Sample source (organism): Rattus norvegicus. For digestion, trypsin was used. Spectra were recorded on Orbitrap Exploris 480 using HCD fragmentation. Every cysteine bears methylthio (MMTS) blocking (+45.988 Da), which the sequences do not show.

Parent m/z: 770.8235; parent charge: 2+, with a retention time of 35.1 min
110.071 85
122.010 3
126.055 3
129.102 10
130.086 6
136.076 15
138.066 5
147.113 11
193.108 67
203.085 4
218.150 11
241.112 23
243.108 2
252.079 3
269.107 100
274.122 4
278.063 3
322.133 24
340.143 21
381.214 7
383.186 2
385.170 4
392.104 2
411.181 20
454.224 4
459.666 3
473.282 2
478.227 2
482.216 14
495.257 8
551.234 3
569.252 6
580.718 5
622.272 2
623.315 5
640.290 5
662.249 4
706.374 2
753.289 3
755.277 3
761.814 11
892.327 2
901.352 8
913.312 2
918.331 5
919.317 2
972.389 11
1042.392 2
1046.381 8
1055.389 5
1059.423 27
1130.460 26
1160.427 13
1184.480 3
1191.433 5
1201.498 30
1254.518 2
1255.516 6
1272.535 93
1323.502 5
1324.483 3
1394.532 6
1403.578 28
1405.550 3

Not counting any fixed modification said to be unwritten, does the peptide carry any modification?
Nope.

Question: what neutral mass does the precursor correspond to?
From (m/z − 1.00728) × 2 we get 1539.632 Da.

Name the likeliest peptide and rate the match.
HMAAASAECQNYAK
Confidence: 99%

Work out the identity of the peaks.
* 110.071 = immonium H
* 129.102 = y1-H2O
* 130.086 = y1-NH3
* 136.076 = immonium Y
* 147.113 = y1
* 203.085 = MA internal
* 218.150 = y2
* 241.112 = a2
* 243.108 = QN internal
* 269.107 = b2
* 274.122 = MAA internal
* 278.063 = CQ internal
* 322.133 = b3-H2O
* 340.143 = b3
* 381.214 = y3
* 383.186 = a4
* 385.170 = b8 2+
* 392.104 = CQN internal
* 411.181 = b4
* 454.224 = a5
* 459.666 = b9 2+
* 478.227 = y4-NH3
* 482.216 = b5
* 495.257 = y4
* 551.234 = b6-H2O
* 569.252 = b6
* 580.718 = b11 2+
* 622.272 = b7-H2O
* 623.315 = y5
* 640.290 = b7
* 662.249 = b12 2+
* 755.277 = y6-NH3
* 761.814 = parent-H2O 2+
* 901.352 = y7
* 918.331 = b9
* 972.389 = y8
* 1042.392 = y9-NH3
* 1046.381 = b10
* 1059.423 = y9
* 1130.460 = y10
* 1160.427 = b11
* 1184.480 = y11-NH3
* 1201.498 = y11
* 1254.518 = y12-H2O
* 1255.516 = y12-NH3
* 1272.535 = y12
* 1323.502 = b12
* 1394.532 = b13
* 1403.578 = y13